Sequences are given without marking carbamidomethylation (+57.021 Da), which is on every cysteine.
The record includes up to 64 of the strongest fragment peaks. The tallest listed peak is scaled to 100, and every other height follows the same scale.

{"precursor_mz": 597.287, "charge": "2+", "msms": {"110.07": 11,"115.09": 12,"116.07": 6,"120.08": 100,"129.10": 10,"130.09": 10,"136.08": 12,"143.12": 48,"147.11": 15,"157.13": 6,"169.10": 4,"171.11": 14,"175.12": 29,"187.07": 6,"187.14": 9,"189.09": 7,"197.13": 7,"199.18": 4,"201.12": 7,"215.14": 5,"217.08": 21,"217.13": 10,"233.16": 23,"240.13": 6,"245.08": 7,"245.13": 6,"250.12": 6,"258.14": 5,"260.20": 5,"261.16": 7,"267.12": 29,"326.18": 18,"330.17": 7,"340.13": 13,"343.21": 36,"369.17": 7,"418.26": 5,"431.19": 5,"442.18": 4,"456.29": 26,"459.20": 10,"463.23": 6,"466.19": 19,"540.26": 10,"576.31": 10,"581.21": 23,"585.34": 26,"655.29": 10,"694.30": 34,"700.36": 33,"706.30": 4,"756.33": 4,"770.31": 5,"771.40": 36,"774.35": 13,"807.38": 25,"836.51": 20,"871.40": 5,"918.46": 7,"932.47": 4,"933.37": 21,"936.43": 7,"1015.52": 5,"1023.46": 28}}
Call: GISELLDCMR - almost certain
Modifications: only the fixed ones; Elemental formula: C48H84N14O17S2; Explained intensity: 27%
Peaks accounted for:
143.12 a_2
171.11 b_2
175.12 y_1
240.13 b_3-H2O
258.14 b_3
330.17 ISE internal
369.17 b_4-H2O
466.19 y_3
581.21 y_4
694.30 y_5
807.38 y_6
936.43 y_7
1023.46 y_8

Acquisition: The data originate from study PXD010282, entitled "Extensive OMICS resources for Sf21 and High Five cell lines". The study's record names Spodoptera frugiperda and Trichoplusia ni. Digest: trypsin. Charge deconvolution was applied to those fragments whose charge was readable.